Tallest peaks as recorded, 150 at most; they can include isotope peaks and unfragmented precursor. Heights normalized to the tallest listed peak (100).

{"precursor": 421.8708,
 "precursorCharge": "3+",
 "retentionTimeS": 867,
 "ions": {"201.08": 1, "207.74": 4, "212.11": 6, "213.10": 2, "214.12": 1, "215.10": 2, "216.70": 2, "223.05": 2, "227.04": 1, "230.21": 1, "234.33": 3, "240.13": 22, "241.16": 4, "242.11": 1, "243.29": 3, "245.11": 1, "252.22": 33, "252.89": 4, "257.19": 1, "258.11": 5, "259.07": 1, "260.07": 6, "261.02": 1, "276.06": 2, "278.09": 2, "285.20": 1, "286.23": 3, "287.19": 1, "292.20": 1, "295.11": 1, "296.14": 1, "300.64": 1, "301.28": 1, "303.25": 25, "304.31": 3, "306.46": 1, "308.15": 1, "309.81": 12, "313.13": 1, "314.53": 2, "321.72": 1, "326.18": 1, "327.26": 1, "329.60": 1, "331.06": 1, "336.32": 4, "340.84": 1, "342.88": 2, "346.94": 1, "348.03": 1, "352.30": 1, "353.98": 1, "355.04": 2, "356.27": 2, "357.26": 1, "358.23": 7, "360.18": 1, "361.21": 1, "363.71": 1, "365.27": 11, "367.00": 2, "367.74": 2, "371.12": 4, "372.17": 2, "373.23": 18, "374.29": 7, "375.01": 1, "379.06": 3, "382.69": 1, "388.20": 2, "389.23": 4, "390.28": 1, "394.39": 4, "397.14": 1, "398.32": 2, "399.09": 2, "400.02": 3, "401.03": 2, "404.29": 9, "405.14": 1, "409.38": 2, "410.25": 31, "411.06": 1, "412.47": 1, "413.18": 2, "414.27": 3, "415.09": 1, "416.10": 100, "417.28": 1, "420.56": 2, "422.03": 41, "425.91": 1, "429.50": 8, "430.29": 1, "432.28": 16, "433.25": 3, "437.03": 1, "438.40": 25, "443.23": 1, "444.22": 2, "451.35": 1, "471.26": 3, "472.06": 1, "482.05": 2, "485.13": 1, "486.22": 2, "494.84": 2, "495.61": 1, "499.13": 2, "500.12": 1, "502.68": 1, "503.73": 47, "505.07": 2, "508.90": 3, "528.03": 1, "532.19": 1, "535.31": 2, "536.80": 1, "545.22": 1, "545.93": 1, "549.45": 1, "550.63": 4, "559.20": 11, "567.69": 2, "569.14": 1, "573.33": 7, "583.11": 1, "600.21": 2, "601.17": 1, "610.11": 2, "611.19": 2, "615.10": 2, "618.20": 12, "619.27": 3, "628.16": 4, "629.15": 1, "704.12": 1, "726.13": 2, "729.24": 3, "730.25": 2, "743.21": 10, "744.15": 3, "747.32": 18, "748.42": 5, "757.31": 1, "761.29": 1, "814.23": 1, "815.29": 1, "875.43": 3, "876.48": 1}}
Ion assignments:
| m/z | ion |
|---|---|
| 240.13 | b2-H2O |
| 252.22 | y4^2 |
| 258.11 | b2 |
| 286.23 | y2-NH3 |
| 303.25 | y2 |
| 309.81 | y5^2 |
| 365.27 | y6-H2O^2 |
| 371.12 | b3-H2O |
| 389.23 | b3 |
| 390.28 | b3 13C |
| 414.27 | y3-H2O |
| 415.09 | y3-H2O 13C |
| 416.10 | precursor-H2O^3 |
| 432.28 | y3 |
| 433.25 | y3 13C |
| 438.40 | y7^2 |
| 503.73 | y8^2 |
| 618.20 | y5 |
| 619.27 | y5 13C |
| 747.32 | y6 |
| 748.42 | y6 13C |
| 875.43 | y7 |
| 876.48 | y7 13C |
Possible peptides:
* EQMKEDAEKR, very high, 99%
Error: -1.5 ppm
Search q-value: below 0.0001
Source protein: Trigger factor (tig, P80698)
Residues: 347-356

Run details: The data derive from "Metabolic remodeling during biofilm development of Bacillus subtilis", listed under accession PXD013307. Origin (species): Bacillus subtilis subsp. subtilis NCIB 3610 = ATCC 6051 = DSM 10. Recorded for this sample: strain: NCIB 3610; material: pellicle biofilm cells; time: 28 h. Digestion: trypsin. MS/MS fragmentation: HCD. Low-resolution MS/MS; allow 0.5 m/z on fragment masses.